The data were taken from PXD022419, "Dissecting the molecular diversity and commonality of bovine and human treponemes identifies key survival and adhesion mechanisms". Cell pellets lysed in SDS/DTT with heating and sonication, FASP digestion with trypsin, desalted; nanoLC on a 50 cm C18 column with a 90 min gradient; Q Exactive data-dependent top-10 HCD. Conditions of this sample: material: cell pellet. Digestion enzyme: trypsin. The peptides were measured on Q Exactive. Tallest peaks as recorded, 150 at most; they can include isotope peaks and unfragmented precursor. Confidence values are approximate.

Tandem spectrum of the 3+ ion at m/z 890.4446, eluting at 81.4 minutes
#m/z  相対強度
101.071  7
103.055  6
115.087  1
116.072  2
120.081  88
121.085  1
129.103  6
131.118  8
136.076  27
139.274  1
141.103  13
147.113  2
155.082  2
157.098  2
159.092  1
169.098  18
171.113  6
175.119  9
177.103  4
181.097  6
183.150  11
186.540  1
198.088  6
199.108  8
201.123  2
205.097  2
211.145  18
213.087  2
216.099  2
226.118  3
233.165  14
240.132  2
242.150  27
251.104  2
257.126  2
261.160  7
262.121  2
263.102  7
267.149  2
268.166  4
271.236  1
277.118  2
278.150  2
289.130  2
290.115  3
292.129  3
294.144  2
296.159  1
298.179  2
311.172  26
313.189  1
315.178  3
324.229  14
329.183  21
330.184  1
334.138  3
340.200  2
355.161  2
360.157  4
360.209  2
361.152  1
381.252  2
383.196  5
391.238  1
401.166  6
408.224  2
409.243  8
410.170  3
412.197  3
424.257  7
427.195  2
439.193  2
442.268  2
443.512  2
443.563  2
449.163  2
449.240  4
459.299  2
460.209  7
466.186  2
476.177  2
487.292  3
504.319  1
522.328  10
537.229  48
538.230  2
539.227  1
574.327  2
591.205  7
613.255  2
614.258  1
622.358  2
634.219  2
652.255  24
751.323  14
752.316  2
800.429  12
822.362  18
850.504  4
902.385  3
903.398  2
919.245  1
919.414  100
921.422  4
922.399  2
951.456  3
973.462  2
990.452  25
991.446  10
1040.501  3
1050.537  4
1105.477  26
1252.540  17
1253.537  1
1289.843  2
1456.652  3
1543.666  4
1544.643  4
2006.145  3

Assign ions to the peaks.
mz,ion
101.071,imm(Q)
120.081,imm(F)
121.085,imm(F) M+1
136.076,imm(Y)
141.103,int(AP-CO)
169.098,int(AP)
171.113,int(AV)
175.119,y1
177.103,int(GF-CO)
181.097,int(PT-H2O)
183.150,int(LP-CO)
198.088,int(QS-H2O)
199.108,int(PT)
201.123,int(SL)
205.097,int(GF)
211.145,int(LP)
216.099,int(QS)
240.132,int(APA)
242.150,b2
251.104,int(YS)
263.102,int(FD)
268.166,int(PAV)
278.150,int(PTP-H2O)
289.130,y2-NH3
292.129,int(SGF)
296.159,int(PTP)
298.179,int(SLP)
311.172,b3-H2O
324.229,int(PLL)
329.183,b3
330.184,b3 M+1
334.138,int(FDA)
355.161,int(DAPA)
383.196,int(PAVD)
409.243,int(LPTP)
410.170,int(FFD)
424.257,b4-H2O
442.268,b4
449.163,y3-NH3
460.209,y8(2+)
466.186,y3
487.292,int(PLLY)
522.328,int(PTPLL)
537.229,y4
538.230,y4 M+1
574.327,int(PLLYS)
614.258,int(PAVDAC(+57.02))
622.358,b6-H2O
652.255,y5
751.323,y6
822.362,y7
850.504,b8
902.385,y8-NH3
919.414,y8
990.452,y9
1105.477,y10
1252.540,y11
1253.537,y11 M+1
1456.652,y13
1543.666,y14

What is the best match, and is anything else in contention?
  IQSLPTPLLYSGFFDAPAVDAC(+57.02)MR [99%]

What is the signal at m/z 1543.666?
You are looking at y14 at m/z 1543.666, which corresponds to the last 14 residues (SGFFDAPAVDACMR), charge 1+.

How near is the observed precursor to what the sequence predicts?
The calculated m/z equals 890.4416; accordingly, the error equals +3.4 ppm.